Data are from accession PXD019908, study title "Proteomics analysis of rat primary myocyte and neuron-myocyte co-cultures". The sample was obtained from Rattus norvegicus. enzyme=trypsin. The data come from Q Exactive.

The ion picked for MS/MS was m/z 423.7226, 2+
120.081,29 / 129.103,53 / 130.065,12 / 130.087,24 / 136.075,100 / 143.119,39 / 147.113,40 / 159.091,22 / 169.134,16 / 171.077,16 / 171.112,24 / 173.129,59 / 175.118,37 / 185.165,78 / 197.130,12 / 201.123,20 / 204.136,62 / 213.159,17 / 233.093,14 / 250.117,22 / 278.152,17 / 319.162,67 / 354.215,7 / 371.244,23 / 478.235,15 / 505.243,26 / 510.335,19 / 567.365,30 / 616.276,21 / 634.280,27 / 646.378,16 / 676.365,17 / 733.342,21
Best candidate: IVEWN(+0.98)GK
Confidence: 0.99
Runners-up: none
Elemental formula: C39H59N9O12
Monoisotopic mass: 845.4283 Da
Bonds covered: 6 of 6
Order not fixed by the main ion series: none
Fragment ions:
m/z 129.103: y1-H2O+
m/z 130.087: y1-NH3+
m/z 147.113: y1+
m/z 159.091: imm. W
m/z 185.165: a2+
m/z 204.136: y2+
m/z 213.159: b2+
m/z 319.162: y3+
m/z 505.243: y4+
m/z 616.276: y5-H2O+
m/z 634.280: y5+
m/z 733.342: y6+